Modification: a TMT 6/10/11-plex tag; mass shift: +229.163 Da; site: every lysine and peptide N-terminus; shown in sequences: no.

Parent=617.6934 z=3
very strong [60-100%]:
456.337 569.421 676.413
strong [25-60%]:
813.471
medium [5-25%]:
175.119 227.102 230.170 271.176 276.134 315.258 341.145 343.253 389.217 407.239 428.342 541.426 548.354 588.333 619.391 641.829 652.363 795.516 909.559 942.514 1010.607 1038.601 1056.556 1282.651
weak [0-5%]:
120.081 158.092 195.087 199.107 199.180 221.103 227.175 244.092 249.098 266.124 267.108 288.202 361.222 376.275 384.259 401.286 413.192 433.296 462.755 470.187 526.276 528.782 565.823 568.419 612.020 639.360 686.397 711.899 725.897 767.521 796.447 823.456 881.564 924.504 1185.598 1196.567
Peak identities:
* 120.081 = imm(F)
* 158.092 = y1-NH3
* 175.119 = y1
* 195.087 = int(HG)
* 199.107 = int(PE-CO)
* 199.180 = int(LL-CO)
* 227.102 = int(PE)
* 227.175 = int(LL)
* 230.170 = tag ion
* 244.092 = int(EN)
* 249.098 = int(EH-H2O)
* 266.124 = int(HGA)
* 267.108 = int(EH)
* 271.176 = y2-NH3
* 276.134 = int(GAF)
* 288.202 = y2
* 315.258 = a1
* 341.145 = int(PEN)
* 343.253 = b1
* 384.259 = y3-NH3
* 389.217 = int(GAFL)
* 401.286 = y3
* 407.239 = y7 2+
* 413.192 = int(HGAF)
* 428.342 = a2
* 456.337 = b2
* 462.755 = y8-H2O 2+
* 470.187 = int(PENE)
* 528.782 = y9 2+
* 541.426 = a3
* 548.354 = y4
* 569.421 = b3
* 588.333 = b8 2+
* 612.020 = parent-NH3 3+
* 619.391 = y5
* 641.829 = y11 2+
* 652.363 = b10 2+
* 676.413 = y6
* 725.897 = b11 2+
* 767.521 = a5
* 795.516 = b5
* 796.447 = y7-NH3
* 813.471 = y7
* 881.564 = a6
* 909.559 = b6
* 924.504 = y8-H2O
* 942.514 = y8
* 1010.607 = a7
* 1038.601 = b7
* 1056.556 = y9
* 1185.598 = y10
* 1282.651 = y11
Best candidate: LLLPENEHGAFLIR
Probability: 99%
Modifications: only the fixed ones; Chemical formula: C83[13C]4H140N21[15N]O22; Calculated monoisotopic mass: 1850.0617 Da; Precursor mass error: -1.8 ppm; Bond coverage: 13 of 13; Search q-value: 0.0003; Source protein: Tyrosine-protein kinase Src42A (Src42A, Q9V9J3); Protein positions: 144-157; Protein's organism: Drosophila melanogaster; Observed mass: 1850.058 Da

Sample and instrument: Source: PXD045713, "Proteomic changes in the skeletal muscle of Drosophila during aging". Origin (species): Drosophila melanogaster. Recorded for this sample: run type: fraction series; strain: w1118; material: thorax (skeletal muscle), male; mixed conditions: age 1 week and 8 weeks; fraction: 4. Enzyme: trypsin. Recorded with HCD fragmentation (instrument: Orbitrap Fusion).